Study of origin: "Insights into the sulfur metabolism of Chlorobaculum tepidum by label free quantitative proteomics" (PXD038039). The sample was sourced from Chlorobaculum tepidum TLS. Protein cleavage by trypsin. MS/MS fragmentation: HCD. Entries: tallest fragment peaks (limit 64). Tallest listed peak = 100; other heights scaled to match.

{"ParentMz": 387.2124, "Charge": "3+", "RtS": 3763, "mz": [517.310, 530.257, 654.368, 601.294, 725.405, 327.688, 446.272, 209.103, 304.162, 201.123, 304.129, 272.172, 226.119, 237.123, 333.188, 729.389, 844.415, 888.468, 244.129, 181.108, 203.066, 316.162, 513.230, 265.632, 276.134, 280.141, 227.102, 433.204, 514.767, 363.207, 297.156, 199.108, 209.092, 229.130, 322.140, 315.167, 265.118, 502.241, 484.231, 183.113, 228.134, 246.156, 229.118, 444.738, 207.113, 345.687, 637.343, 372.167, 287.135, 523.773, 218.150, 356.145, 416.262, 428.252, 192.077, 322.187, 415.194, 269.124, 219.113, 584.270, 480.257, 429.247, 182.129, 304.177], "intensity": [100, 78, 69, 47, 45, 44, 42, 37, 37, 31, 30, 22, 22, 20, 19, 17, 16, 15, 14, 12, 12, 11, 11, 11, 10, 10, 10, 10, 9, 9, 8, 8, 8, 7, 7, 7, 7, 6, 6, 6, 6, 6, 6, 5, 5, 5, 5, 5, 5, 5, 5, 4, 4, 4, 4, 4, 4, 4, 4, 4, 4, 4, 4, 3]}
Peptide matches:
  IGTYAHAISAR (0.99)
Cleavages seen: 8 of 10 | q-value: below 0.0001 | Source protein: Methylthioribose-1-phosphate isomerase (mtnA, Q8KBH1) | Protein's organism: Chlorobaculum tepidum
Identified fragments: y5 = 517.310, y6 = 654.368, y7 = 725.405, y6++ = 327.688, y4 = 446.272, internal GTY-H2O = 304.129, y3 = 333.188, y8 = 888.468, y3-NH3 = 316.162, internal AHA = 280.141, y10-H2O++ = 514.767, y7++ = 363.207, y2-NH3 = 229.130, internal GTY = 322.140, y2 = 246.156, y8++ = 444.738, y6-NH3 = 637.343, internal YAH = 372.167, y10++ = 523.773, internal HAI = 322.187, y4-NH3 = 429.247